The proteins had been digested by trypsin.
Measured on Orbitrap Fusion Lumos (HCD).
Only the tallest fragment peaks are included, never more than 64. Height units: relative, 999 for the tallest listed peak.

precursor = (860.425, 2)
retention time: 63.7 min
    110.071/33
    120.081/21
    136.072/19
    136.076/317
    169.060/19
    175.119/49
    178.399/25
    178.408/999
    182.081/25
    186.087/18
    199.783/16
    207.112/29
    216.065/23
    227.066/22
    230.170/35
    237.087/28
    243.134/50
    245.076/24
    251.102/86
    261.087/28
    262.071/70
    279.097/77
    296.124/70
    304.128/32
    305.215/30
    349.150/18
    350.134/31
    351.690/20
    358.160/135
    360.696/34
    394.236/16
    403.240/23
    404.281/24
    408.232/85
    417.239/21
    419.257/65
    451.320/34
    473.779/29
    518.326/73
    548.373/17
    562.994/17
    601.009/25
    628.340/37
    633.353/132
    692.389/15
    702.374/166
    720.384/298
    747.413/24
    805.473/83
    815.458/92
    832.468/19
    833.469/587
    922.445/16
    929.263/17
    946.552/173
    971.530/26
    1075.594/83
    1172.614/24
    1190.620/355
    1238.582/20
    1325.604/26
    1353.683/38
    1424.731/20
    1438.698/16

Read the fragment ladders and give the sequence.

Given a precursor m/z of 860.425 and a charge of 2+, the neutral mass equals 1718.835 Da.

With a proton (1.007) as the starting point, the b ladder from the N-terminus reads:
b1 419.257: +418.250 = N with the terminal +304.21
b2 518.326: +99.069 = V
b3 633.353: +115.027 = D
b4 720.384: +87.031 = S
b5 833.469: +113.085 = L/I
b6 946.552: +113.083 = L/I
b7 1075.594: +129.042 = E
b8 1190.620: +115.026 = D
b9 1353.683: +163.063 = Y
b10 1424.731: +71.048 = A
The last b ion falls 277.10 short of MH+ minus water, which corresponds to a gap that fits N + Y (order open)

Combined: (+304.21)-NVDSLLEDYA[gap 277.10]. These steps give only the mass of each gap. L stands for leucine or isoleucine, which have the same mass.

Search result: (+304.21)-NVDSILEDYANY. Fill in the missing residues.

- NY: calculated 277.106, observed 277.10
Peptide mass: 1718.832 Da (calculated).

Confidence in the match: 0.99
Fragment matches: imm. Y = 136.076, y1 = 182.081, internal AN = 186.087, internal ED-H2O = 227.066, internal LE = 243.134, internal ED = 245.076, y2-NH3 = 279.097, y2 = 296.124, cleaved tag = 305.215, y3-H2O = 349.150, y3-NH3 = 350.134, internal LED = 358.160, b1 = 419.257, b2 = 518.326, b3 = 633.353, a4 = 692.389, b4-H2O = 702.374, b4 = 720.384, a5 = 805.473, b5-H2O = 815.458, b5 = 833.469, b6 = 946.552, b7 = 1075.594, b8-H2O = 1172.614, b8 = 1190.620, b9 = 1353.683, b10 = 1424.731